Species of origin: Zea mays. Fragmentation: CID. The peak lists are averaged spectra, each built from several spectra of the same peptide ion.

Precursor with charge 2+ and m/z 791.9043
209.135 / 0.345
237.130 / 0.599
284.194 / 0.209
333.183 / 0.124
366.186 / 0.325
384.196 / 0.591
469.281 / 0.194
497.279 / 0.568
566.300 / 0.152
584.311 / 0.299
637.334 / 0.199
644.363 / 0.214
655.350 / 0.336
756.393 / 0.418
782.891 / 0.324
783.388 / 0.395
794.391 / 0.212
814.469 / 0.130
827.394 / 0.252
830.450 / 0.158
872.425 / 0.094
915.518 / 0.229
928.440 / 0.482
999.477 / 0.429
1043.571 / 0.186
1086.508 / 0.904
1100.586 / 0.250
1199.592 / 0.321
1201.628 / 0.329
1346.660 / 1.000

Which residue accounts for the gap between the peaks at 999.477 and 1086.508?
The spacing of 87.031 matches serine (S), whose residue mass is 87.032.

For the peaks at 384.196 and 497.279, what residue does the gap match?
It works out to 113.083, which fits leucine or isoleucine (L/I) (residue mass 113.084).

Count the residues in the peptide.
It has 14 residues.

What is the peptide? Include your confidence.
HVFLSAGDFYLASR
Est. probability: 99%
Other possibilities: none

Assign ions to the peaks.
m/z 333.183: y3
m/z 756.393: y6
m/z 928.440: y8
m/z 999.477: y9
m/z 1086.508: y10
m/z 1199.592: y11
m/z 1346.660: y12
m/z 237.130: b2
m/z 384.196: b3
m/z 497.279: b4
m/z 584.311: b5
m/z 655.350: b6
m/z 827.394: b8
m/z 366.186: b3-18
m/z 566.300: b5-18
m/z 637.334: b6-18
m/z 209.135: a2
m/z 469.281: a4
m/z 782.891: precursor-18^2
m/z 783.388: precursor-17^2

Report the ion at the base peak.
The identity of the m/z 1346.660 peak is y12: the last 12 residues (FLSAGDFYLASR), charge 1+.